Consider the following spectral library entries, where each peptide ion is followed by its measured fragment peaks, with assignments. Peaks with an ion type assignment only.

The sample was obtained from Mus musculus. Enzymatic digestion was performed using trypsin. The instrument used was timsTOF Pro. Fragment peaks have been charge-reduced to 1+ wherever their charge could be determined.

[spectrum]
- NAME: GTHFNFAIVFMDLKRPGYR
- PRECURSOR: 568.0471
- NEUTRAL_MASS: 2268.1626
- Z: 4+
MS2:
296.137;0.025 "b3"
343.656;0.019 "b6-H2O++"
344.147;0.017 "b6-NH3++"
428.229;0.020 "y10+++"
443.204;0.016 "b4"
445.271;0.054 "y7++"
475.234;0.019 "y4-NH3"
492.256;0.037 "y4"
494.271;0.027 "y8-NH3++"
507.227;0.017 "internal FMDL"
557.244;0.088 "b5"
559.306;0.020 "y9-H2O++"
559.795;0.050 "y9-NH3++"
631.329;0.052 "y5-NH3"
682.861;0.028 "y11-NH3++"
704.312;0.199 "b6"
747.353;0.069 "a7"
757.340;0.021 "b7-H2O"
758.324;0.051 "b7-NH3"
759.426;0.024 "y6-NH3"
775.350;0.259 "b7"
860.443;0.029 "a8"
888.432;0.118 "b8"
1004.554;0.062 "y8"
1135.606;0.361 "y9"
1282.670;1.000 "y10"
1381.734;0.711 "y11"
1494.823;0.401 "y12"
1565.855;0.042 "y13"
Assignment confidence: 99%

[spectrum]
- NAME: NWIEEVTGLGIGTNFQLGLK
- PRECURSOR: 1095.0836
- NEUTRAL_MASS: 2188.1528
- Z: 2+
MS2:
273.135;0.021 "a2"
301.127;0.035 "b2"
414.211;0.050 "b3"
430.302;0.022 "y4"
543.253;0.050 "b4"
558.360;0.039 "y5"
672.297;0.118 "b5"
705.428;0.020 "y6"
753.355;0.020 "b6-H2O"
754.335;0.036 "b6-NH3"
771.365;0.148 "b6"
819.468;0.062 "y7"
844.419;0.014 "a7"
855.384;0.017 "b7-NH3"
872.410;0.149 "b7"
912.415;0.029 "b8-NH3"
920.514;0.044 "y8"
977.539;0.268 "y9"
1025.495;0.036 "b9-NH3"
1042.524;0.130 "b9"
1090.622;0.027 "y10"
1099.545;0.027 "b10"
1147.645;0.201 "y11"
1184.625;0.014 "a11"
1212.621;0.034 "b11"
1260.724;0.031 "y12"
1317.739;0.032 "y13"
1418.804;0.022 "y14"
2189.153;1.000 "precursor"
Assignment confidence: 99%

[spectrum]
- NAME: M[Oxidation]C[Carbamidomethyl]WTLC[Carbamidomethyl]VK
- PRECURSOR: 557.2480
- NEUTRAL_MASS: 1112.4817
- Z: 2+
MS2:
308.071;0.050 "b2"
395.202;0.065 "y6-NH3++"
406.211;0.384 "y3"
474.723;0.062 "y7-H2O++"
494.152;0.082 "b3"
519.297;0.413 "y4"
595.200;0.070 "b4"
620.343;1.000 "y5"
806.422;0.619 "y6"
966.453;0.166 "y7"
1113.488;0.145 "precursor"
Assignment confidence: 99%